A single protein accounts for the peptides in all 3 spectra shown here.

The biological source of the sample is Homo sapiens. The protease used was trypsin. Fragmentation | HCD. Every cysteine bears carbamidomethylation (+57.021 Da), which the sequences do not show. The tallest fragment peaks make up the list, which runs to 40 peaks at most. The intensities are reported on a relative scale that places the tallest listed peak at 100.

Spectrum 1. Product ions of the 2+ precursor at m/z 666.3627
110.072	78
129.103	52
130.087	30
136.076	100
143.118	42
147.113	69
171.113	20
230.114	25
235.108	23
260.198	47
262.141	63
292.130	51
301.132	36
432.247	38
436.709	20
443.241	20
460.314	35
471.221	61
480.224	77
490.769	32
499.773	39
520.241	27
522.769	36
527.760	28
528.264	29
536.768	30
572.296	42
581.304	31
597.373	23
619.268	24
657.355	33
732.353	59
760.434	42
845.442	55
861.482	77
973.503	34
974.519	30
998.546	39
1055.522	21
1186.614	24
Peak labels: 136.076: imm Y; 110.072: imm H; 480.224: b8^2+; 861.482: y7; 147.113: y1; 471.221: b8-H2O^2+; 129.103: y1-H2O; 260.198: y2; 143.118: a2; 572.296: y9-H2O^2+; 760.434: y6; 998.546: y8; 499.773: y8^2+; 301.132: internal YH; 460.314: y4; 657.355: parent-H2O^2+; 490.769: y8-H2O^2+; 581.304: y9^2+; 536.768: b9^2+; 130.087: y1-NH3; 528.264: b9-H2O^2+ M+1; 527.760: b9-H2O^2+; 597.373: y5; 436.709: b7^2+; 171.113: b2
Proposed peptide: GLYHTYHSLLK 0.99

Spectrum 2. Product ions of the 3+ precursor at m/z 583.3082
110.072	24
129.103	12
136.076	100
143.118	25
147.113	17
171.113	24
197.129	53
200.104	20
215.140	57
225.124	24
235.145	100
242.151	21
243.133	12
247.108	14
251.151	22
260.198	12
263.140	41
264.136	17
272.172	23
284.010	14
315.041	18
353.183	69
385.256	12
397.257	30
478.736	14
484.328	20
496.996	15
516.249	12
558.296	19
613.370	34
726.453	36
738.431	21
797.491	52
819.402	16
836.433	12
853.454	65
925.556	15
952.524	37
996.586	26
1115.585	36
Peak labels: 235.145: internal YV-CO; 136.076: imm Y; 353.183: b3-H2O; 853.454: y7; 215.140: a2; 263.140: internal YV; 952.524: y8; 1115.585: y9; 397.257: y3; 225.124: b2-H2O; 110.072: imm H; 251.151: internal IH; 738.431: y6; 242.151: internal LQ; 558.296: y9^2+; 147.113: y1; 516.249: b4-H2O; 260.198: y2; 243.133: b2; 129.103: y1-H2O; 836.433: y7-NH3
Proposed peptide: ELQYVYVDNNIHLK 0.99

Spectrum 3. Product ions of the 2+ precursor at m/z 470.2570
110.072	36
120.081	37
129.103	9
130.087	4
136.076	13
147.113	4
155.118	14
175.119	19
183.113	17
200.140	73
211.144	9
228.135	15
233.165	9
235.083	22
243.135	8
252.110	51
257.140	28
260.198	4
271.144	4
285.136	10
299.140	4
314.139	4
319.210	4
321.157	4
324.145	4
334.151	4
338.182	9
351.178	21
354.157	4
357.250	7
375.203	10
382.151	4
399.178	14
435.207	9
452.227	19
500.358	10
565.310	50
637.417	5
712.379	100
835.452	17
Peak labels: 712.379: y5; 200.140: a2; 565.310: y4; 120.081: imm F; 175.119: y1; 452.227: y3; 228.135: b2; 136.076: imm Y; 375.203: b3; 338.182: y2; 321.157: y2-NH3
Proposed peptide: NLFLNYR 0.99

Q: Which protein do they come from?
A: Leucine-rich repeat-containing protein 28 (LRRC28, Q86X40).

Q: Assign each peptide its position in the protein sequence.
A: NLFLNYR (19-25), ELQYVYVDNNIHLK (204-217), GLYHTYHSLLK (280-290).

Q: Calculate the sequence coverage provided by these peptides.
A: 32 of 367 residues (9%).